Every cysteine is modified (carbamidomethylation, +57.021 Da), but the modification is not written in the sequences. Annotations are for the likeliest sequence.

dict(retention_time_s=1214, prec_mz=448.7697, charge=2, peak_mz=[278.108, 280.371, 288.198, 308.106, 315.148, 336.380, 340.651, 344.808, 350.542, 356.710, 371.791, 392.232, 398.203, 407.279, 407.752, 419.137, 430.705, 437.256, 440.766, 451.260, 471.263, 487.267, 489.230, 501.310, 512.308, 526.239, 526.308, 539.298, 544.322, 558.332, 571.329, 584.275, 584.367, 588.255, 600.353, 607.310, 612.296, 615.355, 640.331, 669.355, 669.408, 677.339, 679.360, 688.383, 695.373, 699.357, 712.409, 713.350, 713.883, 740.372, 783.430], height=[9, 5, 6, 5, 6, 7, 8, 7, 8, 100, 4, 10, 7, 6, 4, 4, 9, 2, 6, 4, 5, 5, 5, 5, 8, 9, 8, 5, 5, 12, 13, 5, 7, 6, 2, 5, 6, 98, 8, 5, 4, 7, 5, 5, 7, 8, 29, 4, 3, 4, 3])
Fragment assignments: y8 2+ at 356.710, y7 at 615.355, y8 at 712.409, y6 at 558.332, y9 2+ at 392.232, y8-NH3 at 695.373, y2 at 288.198, y5 at 501.310
First choice: LAPGGGGVIR (near certain)
Modifications: none; Precursor mass error: +1.0 ppm; Cleavages seen: 6 of 9; Protein's organism: Caulobacter vibrioides; Measured neutral mass: 895.525 Da; Order not fixed by the main ion series: G6-V8, I9-R10

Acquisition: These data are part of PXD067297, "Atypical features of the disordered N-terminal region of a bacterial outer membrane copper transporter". Material from Caulobacter vibrioides NA1000 was analysed. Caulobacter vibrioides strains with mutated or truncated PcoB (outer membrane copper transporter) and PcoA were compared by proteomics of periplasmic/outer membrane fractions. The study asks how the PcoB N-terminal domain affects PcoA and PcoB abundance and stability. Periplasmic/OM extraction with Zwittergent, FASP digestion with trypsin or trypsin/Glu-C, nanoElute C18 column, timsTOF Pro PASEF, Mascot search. Recorded for this sample: strain: NA1000; medium: PYE. Peptides were produced with trypsin as the protease. Instrument of acquisition: timsTOF Pro.